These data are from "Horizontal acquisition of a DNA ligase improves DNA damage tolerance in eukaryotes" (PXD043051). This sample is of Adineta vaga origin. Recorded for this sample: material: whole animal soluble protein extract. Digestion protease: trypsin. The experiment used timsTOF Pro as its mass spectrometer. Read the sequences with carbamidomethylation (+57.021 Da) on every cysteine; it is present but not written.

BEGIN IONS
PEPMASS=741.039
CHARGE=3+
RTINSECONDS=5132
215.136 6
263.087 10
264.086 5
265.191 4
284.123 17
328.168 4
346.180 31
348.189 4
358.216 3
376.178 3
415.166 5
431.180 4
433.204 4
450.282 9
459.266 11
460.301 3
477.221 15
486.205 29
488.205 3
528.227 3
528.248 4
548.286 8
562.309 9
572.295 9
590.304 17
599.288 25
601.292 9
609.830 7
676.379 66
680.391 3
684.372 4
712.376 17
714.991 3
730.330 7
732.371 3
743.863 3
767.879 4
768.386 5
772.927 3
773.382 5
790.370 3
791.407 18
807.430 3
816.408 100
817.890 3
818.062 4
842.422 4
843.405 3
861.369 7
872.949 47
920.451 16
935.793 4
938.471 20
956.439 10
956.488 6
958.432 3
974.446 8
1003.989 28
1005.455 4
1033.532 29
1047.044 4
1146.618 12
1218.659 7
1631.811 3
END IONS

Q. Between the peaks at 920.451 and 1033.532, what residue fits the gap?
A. Observed difference: 113.081. Matching residue: leucine or isoleucine (L/I). Residue mass: 113.084.

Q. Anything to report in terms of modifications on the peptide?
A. None.

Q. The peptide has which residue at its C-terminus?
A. Lysine [K].

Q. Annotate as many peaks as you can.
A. 450.282 -> y_3; 676.379 -> y_5; 791.407 -> y_6; 920.451 -> y_7; 1033.532 -> y_8; 1146.618 -> y_9; 732.371 -> y_12++; 767.879 -> y_13++; 1631.811 -> y_14; 816.408 -> y_14++; 872.949 -> y_15++; 938.471 -> y_16++; 1003.989 -> y_17++; 215.136 -> b_2; 346.180 -> b_3; 477.221 -> b_4; 590.304 -> b_5; 328.168 -> b_3-H2O; 572.295 -> b_5-H2O; 562.309 -> a_5; 263.087 -> MM internal; 284.123 -> PAD internal; 415.166 -> PADM internal; 486.205 -> PADMA internal; 599.288 -> PADMAL internal; 768.386 -> y_13++ isotope

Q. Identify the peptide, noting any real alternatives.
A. TLMMLPADMALIEDPEFRK, very strong